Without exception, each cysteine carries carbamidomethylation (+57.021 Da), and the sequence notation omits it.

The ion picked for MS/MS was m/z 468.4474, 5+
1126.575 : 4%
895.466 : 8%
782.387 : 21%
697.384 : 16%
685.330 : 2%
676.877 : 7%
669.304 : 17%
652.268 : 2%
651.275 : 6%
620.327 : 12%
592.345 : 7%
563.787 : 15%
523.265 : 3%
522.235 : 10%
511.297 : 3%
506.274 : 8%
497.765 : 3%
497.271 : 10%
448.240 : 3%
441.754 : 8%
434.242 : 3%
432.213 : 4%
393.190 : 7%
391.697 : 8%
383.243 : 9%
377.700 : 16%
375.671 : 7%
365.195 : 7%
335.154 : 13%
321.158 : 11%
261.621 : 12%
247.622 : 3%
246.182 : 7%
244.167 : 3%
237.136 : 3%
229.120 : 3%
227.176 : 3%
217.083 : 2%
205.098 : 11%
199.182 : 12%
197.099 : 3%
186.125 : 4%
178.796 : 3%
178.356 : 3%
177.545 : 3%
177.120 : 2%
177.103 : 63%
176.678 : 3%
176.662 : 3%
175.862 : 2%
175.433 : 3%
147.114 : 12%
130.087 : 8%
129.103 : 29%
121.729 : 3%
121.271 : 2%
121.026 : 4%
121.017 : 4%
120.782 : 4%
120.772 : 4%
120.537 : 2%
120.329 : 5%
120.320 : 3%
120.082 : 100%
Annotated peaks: {"147.11": "y1", "246.18": "y2", "383.24": "y3", "511.30": "y4", "697.38": "y5", "441.75": "y7++", "506.27": "y8++", "1126.58": "y9", "563.79": "y9++", "620.33": "y10++", "676.88": "y11++", "205.10": "b2", "129.10": "y1-H2O", "130.09": "y1-NH3", "497.27": "y8-H2O++", "497.77": "y8-NH3++", "177.10": "a2", "186.13": "internal GK", "199.18": "internal LL-CO", "227.18": "internal LL", "229.12": "internal LD", "237.14": "internal HV", "365.20": "internal QHV", "393.19": "internal PGTH", "522.24": "internal PGTHE", "669.30": "internal PGTHEF", "120.08": "imm(F)"}
Peptide matches:
  GFPGTHEFLLLDEGKWQHVK (very high)
Mods: none
Formula: C110H160N28O29
Matched intensity: 67%
Bond coverage: 11 of 19
Measured neutral mass: 2337.201 Da
Residues the ladder does not order: G1-F2, P3-L9, G14-K15

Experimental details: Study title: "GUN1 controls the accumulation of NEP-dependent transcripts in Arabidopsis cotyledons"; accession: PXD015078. Taxonomy: Arabidopsis thaliana. Sample conditions: strain: Col-0; genotype: wild type; material: seedlings (cotyledons); treatment: none (no lincomycin); time: 6 days after sowing; extract: soluble protein fraction. The digestion used trypsin. Acquisition instrument: Q Exactive.